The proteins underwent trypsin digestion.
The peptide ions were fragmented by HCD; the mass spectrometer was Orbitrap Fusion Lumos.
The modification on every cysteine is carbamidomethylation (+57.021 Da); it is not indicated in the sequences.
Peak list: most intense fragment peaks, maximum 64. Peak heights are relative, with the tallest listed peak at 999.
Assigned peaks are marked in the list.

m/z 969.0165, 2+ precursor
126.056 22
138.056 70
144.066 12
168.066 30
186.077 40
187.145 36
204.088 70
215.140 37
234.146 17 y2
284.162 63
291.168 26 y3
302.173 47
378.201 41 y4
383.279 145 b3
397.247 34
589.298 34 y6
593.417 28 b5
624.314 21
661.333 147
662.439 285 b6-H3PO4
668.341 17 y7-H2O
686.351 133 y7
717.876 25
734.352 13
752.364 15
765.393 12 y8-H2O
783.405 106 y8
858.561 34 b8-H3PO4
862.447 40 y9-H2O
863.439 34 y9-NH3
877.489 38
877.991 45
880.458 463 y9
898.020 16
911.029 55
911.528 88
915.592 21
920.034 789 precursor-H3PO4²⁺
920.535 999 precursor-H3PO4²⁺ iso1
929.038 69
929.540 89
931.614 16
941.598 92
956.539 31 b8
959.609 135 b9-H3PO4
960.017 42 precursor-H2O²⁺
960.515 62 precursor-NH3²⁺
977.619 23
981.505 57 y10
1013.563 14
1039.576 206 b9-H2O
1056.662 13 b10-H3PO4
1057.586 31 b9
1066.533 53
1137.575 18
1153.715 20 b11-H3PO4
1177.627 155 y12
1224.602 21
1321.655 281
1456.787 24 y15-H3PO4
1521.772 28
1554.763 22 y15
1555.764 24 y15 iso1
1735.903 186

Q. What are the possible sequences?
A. LLRPLS[Phospho]PVTPPPPNSGSK
How sure: near certain, 99%

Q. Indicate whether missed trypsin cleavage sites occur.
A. It has none.